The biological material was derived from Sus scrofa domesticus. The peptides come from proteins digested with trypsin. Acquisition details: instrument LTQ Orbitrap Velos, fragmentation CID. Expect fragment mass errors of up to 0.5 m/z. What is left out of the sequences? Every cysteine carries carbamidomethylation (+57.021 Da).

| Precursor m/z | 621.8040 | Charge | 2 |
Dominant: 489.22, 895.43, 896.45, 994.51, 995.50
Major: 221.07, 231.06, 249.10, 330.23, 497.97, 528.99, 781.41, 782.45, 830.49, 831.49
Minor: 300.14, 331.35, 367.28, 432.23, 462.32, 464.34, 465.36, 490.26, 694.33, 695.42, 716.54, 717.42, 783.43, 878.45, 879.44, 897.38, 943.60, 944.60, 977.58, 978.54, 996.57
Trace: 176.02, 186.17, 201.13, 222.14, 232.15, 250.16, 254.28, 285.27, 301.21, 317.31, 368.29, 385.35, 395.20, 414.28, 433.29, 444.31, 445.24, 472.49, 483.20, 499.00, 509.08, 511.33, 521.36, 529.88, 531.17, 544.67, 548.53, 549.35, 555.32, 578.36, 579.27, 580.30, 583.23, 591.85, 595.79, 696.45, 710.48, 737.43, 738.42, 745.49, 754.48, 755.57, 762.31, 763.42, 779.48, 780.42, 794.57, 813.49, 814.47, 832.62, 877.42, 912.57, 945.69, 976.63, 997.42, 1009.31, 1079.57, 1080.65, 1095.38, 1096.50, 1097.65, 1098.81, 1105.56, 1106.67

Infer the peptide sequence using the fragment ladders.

The precursor appears at m/z 621.8040 with charge 2+; its neutral mass is 1241.593 Da.

For the y series, read from the C-terminus and start from water plus a proton (19.018):
y? 317.31: +298.29 = an unread stretch
y? 464.34: +147.03 = F
y? 579.27: +114.93 = D
y? 694.33: +115.06 = D
y? 781.41: +87.08 = S
y? 895.43: +114.02 = N
y? 994.51: +99.08 = V
Spacing between the final y ion and MH+: 248.09 = a gap (could be F + T, or M(+15.99) + T, in either order)

b ions, from the N-terminus, starting at a proton (1.007):
b2 249.10: +248.09 = a gap (could be F + T, or M(+15.99) + T, in either order)
b4 462.32: +213.22 = a gap (could be G + R, or N + V, in either order)
b? 779.48: +317.16 = a gap (could be M + W, in either order)
b? 1096.50: +317.02 = a gap (could be M + W, in either order)
Interval from the last b ion to the full peptide (MH+ less H2O): 128.09 = K/Q

The complement of y 317.31 lies 170.20 from b 1096.50: a gap (could be A + V, or G + L/I, in either order)

So far the sequence reads (248.09 Da)VNSDDF(170.20 Da)(K/Q), with masses in place of the unread parts.

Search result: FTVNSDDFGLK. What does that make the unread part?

248.09 Da is FT, whose residues add up to 248.116.
170.20 Da is GL, whose residues add up to 170.106.
Whole peptide: calculated 1241.593 Da, measured 1241.593.

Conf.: 0.99
Peaks accounted for: 317.31 is y3 | 464.34 is y4 | 579.27 is y5 | 694.33 is y6 | 781.41 is y7 | 895.43 is y8 | 994.51 is y9 | 497.97 is y9^2 | 548.53 is y10^2 | 249.10 is b2 | 462.32 is b4 | 779.48 is b7 | 1096.50 is b10 | 300.14 is y3-NH3 | 763.42 is y7-H2O | 877.42 is y8-H2O | 878.45 is y8-NH3 | 231.06 is b2-H2O | 330.23 is b3-H2O | 444.31 is b4-H2O | 762.31 is b7-NH3 | 1079.57 is b10-NH3 | 221.07 is a2 | 465.36 is y4+i | 896.45 is y8+i | 1080.65 is b10-NH3+i | 1097.65 is b10+i